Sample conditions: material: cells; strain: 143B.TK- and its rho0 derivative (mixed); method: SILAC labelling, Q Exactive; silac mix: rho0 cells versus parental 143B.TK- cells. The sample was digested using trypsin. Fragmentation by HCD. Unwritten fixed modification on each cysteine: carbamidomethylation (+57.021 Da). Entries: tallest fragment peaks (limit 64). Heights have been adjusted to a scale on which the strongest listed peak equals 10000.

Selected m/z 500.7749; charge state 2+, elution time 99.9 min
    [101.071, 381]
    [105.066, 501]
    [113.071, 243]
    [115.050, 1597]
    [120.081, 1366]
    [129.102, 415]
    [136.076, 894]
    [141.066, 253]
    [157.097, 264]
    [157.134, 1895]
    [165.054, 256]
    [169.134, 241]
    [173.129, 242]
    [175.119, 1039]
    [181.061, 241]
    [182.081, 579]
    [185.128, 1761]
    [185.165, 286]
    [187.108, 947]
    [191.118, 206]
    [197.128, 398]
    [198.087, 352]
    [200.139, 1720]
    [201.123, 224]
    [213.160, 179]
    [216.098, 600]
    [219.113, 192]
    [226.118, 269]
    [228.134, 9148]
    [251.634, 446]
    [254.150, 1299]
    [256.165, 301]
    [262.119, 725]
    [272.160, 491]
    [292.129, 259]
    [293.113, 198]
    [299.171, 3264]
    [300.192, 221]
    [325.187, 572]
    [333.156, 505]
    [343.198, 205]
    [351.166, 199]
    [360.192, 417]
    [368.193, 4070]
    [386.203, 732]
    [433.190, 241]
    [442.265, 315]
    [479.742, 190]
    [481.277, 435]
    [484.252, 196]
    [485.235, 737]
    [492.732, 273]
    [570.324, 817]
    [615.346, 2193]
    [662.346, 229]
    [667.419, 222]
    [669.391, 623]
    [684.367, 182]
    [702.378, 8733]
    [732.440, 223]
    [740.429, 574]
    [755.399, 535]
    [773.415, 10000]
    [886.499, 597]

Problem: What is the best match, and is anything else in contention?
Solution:
1. (+43.01)-AIASIPTER (99%)

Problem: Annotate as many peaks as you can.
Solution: 115.050 (b1); 157.134 (internal IA-CO); 173.129 (internal SI-CO); 175.119 (y1); 185.128 (internal IA); 200.139 (a2); 201.123 (internal SI); 228.134 (b2); 251.634 (y4 2+); 254.150 (internal IAS-H2O); 272.160 (internal IAS); 299.171 (b3); 368.193 (b4-H2O); 386.203 (b4); 481.277 (b5-H2O); 484.252 (y4-H2O); 485.235 (y4-NH3); 615.346 (y5); 684.367 (y6-H2O); 702.378 (y6); 755.399 (y7-H2O); 773.415 (y7); 886.499 (y8)

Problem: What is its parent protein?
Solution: Integrin alpha-2 (ITGA2, P17301), residues 331 to 339.

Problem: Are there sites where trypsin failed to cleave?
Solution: Zero missed sites.